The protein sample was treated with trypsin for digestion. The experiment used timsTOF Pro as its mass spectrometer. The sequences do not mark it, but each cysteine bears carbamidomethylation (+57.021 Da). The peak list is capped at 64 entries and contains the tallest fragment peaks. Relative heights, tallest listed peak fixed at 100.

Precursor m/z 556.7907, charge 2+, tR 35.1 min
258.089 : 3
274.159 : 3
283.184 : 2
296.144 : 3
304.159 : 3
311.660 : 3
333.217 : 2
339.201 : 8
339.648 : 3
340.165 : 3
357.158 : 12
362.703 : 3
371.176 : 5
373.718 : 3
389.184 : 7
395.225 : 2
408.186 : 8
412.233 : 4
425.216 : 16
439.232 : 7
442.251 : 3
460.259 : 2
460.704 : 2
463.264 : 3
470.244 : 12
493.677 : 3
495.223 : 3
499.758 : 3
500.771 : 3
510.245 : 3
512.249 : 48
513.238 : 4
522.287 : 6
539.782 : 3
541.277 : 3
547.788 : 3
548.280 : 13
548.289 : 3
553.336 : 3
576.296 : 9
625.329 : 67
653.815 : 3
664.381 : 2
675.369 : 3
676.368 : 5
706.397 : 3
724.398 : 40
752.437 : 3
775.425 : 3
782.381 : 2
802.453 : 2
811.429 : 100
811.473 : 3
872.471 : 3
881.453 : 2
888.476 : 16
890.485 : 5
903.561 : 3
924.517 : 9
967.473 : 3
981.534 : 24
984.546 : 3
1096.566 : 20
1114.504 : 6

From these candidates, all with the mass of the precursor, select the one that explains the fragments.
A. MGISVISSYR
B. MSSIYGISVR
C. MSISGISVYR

Option A.

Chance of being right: 99%
Fragment assignments: 274.159 is a3+ | 304.159 is y5-H2O++ | 362.703 is y6++ | 371.176 is b4-H2O+ | 389.184 is b4+ | 408.186 is y3-NH3+ | 425.216 is y3+ | 470.244 is b5-H2O+ | 495.223 is y4-NH3+ | 512.249 is y4+ | 547.788 is precursor-H2O++ | 548.280 is precursor-NH3++ | 548.289 is precursor-H2O++ iso1 | 625.329 is y5+ | 706.397 is y6-H2O+ | 724.398 is y6+ | 811.429 is y7+ | 924.517 is y8+ | 981.534 is y9+